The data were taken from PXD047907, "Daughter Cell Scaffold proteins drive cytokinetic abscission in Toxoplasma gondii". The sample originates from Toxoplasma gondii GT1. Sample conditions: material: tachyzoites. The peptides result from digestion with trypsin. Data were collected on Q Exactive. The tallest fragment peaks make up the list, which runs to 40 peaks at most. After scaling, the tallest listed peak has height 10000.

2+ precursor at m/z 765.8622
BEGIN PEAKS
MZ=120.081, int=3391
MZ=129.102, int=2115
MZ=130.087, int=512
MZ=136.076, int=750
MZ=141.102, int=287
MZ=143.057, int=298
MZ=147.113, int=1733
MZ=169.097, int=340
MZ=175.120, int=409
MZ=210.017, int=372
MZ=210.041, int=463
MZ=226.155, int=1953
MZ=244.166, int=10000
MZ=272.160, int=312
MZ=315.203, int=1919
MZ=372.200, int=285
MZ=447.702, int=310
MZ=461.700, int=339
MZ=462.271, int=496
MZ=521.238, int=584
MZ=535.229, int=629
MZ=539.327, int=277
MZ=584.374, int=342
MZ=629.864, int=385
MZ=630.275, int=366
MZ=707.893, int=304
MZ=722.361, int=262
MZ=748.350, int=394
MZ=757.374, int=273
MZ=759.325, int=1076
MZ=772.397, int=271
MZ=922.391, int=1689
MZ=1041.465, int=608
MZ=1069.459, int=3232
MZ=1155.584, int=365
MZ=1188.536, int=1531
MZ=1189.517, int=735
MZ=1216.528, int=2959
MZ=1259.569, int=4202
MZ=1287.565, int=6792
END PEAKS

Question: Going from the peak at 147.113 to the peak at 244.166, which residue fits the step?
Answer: The interval measures 97.053 and matches proline (P), residue mass 97.053.

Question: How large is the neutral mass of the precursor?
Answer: 1529.710 Da; that is (m/z − 1.00728) times 2.

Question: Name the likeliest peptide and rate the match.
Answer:
- SQREEEYFFAPK: 0.99

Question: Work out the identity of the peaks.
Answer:
147.113 y1
244.166 y2
315.203 y3
462.271 y4
772.397 y6
372.200 b3
759.325 b6
922.391 b7
461.700 b7 2+
1069.459 b8
535.229 b8 2+
1216.528 b9
1287.565 b10
129.102 y1-H2O
130.087 y1-NH3
226.155 y2-H2O
1041.465 a8
1188.536 a9
1259.569 a10
141.102 int AP-CO
169.097 int AP
120.081 immonium F
136.076 immonium Y

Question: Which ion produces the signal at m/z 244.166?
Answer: The ion at m/z 244.166 is y2, corresponding to the last 2 residues (PK), charge 1+.